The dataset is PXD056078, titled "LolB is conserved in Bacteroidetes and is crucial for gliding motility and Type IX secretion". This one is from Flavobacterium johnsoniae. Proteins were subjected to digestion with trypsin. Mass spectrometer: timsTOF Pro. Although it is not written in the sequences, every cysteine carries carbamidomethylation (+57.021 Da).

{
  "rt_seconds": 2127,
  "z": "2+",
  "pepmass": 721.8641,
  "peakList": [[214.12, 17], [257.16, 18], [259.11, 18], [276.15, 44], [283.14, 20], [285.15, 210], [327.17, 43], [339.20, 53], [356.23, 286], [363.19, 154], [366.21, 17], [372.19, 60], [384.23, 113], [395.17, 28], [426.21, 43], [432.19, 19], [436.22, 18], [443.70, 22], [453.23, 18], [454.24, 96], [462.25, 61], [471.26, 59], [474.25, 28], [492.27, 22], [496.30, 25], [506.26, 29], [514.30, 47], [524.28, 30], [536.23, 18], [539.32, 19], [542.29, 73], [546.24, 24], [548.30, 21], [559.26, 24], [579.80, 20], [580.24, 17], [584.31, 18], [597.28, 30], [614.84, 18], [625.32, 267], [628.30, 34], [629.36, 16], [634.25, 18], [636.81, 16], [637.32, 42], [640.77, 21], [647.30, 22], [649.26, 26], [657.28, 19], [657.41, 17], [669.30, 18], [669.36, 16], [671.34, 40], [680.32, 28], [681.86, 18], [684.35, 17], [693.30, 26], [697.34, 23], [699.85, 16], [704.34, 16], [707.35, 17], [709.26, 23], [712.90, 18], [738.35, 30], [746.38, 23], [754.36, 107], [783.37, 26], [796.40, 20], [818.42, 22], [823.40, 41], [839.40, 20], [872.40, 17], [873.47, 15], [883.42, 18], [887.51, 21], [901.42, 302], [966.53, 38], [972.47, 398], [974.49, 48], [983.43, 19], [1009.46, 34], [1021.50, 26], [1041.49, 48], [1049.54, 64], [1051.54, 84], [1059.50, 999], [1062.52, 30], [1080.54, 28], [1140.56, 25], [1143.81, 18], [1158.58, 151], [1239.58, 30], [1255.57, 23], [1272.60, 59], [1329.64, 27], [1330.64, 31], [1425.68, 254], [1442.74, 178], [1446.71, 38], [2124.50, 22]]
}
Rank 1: LGNVSAFEYVSEK
Conf.: 0.99
Other possibilities: none in contention
Formula: C65H99N15O22 | Calculated mass: 1441.7089 Da | Precursor error: +3.3 ppm | Backbone bonds with an ion: 11 of 12 | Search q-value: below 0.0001 | Taxon: Flavobacterium johnsoniae
Fragment annotation: {"int(NV)": 214.12, "a3": 257.16, "y2": 276.15, "b3": 285.15, "a4": 356.23, "y3": 363.19, "b4-H2O": 366.21, "int(NVSA)": 372.19, "b4": 384.23, "y4": 462.25, "b5": 471.26, "a6": 514.30, "b6-H2O": 524.28, "b6": 542.29, "y10++": 579.80, "y5": 625.32, "y11-NH3++": 628.30, "y11++": 636.81, "b7-H2O": 671.34, "y6": 754.36, "y7-H2O": 883.42, "y7": 901.42, "y8": 972.47, "y9-H2O": 1041.49, "y9": 1059.50, "b10-H2O": 1062.52, "b10": 1080.54, "y10-H2O": 1140.56, "y10": 1158.58, "y11-NH3": 1255.57, "y11": 1272.60, "y12": 1329.64, "y12 isotope": 1330.64}